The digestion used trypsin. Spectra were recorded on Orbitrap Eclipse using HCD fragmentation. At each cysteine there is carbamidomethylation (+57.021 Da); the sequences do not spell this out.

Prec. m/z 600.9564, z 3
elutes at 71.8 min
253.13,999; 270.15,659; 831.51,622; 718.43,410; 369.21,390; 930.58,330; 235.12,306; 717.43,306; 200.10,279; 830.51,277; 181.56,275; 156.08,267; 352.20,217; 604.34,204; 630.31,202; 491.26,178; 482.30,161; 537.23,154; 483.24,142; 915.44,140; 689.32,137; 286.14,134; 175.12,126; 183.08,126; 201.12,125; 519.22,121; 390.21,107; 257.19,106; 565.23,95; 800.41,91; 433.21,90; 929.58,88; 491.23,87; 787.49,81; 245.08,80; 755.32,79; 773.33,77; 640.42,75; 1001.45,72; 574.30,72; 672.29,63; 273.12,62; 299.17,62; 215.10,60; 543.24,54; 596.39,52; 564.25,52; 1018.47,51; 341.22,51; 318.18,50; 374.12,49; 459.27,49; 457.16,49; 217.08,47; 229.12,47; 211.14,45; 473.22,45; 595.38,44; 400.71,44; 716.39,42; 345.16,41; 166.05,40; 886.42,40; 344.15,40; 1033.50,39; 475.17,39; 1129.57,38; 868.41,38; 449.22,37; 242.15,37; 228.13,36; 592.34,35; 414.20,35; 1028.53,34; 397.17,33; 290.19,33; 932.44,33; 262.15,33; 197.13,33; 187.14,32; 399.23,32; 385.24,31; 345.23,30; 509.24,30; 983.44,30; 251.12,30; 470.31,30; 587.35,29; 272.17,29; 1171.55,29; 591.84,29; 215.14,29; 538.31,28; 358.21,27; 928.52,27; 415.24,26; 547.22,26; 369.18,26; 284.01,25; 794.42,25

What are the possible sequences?
AQVDEETLDK[Acetyl]FMVPH (0.99)

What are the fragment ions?
156.08 = y1 | 183.08 = b2-NH3 | 200.10 = b2 | 235.12 = y2-H2O | 253.13 = y2 | 299.17 = b3 | 344.15 = internal VDE | 352.20 = y3 | 374.12 = internal DEE | 397.17 = b4-NH3 | 399.23 = internal LDK[Acetyl] | 400.71 = y6(2+) | 414.20 = b4 | 433.21 = internal DK[Acetyl]F | 449.22 = y7-H2O(2+) | 475.17 = internal DEET | 483.24 = y4 | 543.24 = b5 | 564.25 = internal DK[Acetyl]FM | 630.31 = y5 | 672.29 = b6 | 755.32 = b7-H2O | 773.33 = b7 | 800.41 = y6 | 868.41 = b8-H2O | 886.42 = b8 | 915.44 = y7 | 983.44 = b9-H2O | 1001.45 = b9 | 1028.53 = y8 | 1129.57 = y9 | 1171.55 = b10

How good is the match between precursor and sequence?
From the calculated m/z, 600.9539, an error of +4.1 ppm follows.

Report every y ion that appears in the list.
y1, y2, y3, y4, y5, y6, y7, y8 and y9.